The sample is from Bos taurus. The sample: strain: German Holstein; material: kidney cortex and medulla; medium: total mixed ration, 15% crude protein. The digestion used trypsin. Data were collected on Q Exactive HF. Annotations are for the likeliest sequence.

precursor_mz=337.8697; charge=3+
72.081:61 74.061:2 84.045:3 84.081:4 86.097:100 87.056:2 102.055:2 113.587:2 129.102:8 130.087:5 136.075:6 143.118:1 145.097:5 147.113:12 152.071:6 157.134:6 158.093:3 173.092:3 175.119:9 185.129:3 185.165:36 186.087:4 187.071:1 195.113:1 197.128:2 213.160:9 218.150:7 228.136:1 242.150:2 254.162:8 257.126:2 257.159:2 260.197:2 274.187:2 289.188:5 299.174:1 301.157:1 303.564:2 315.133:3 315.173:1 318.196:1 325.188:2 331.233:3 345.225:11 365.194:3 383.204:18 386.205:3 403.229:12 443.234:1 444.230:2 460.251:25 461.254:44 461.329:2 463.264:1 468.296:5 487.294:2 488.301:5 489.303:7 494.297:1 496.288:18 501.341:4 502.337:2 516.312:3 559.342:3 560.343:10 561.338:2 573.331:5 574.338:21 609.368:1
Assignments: y1 at 147.113 | y1^2 at 74.061 | y2 at 218.150 | y3 at 289.188 | y3^2 at 145.097 | y4 at 403.229 | y5 at 516.312 | b2 at 254.162 | b3 at 383.204 | b4 at 496.288 | b5 at 609.368 | y1-H2O at 129.102 | y1-NH3 at 130.087 | y4-NH3 at 386.205 | b3-H2O at 365.194 | a4 at 468.296 | internal NAA at 257.126 | internal LNA at 299.174 | imm E-H2O at 84.045 | imm K-NH3 at 84.081 | imm L/I at 86.097 | imm N at 87.056 | imm E at 102.055
Proposed peptide: RPELLNAAK (confidence 0.99)
Modified residues: none
Chemical formula: C44H78N14O13
Calculated mass: 1010.5873 Da
Precursor error: -0.0 ppm
Matched intensity: 42%
Protein match: N-acylglucosamine 2-epimerase (RENBP, Q2KIS1)
Protein's organism: Bos taurus
Residues the ladder does not order: R1-P2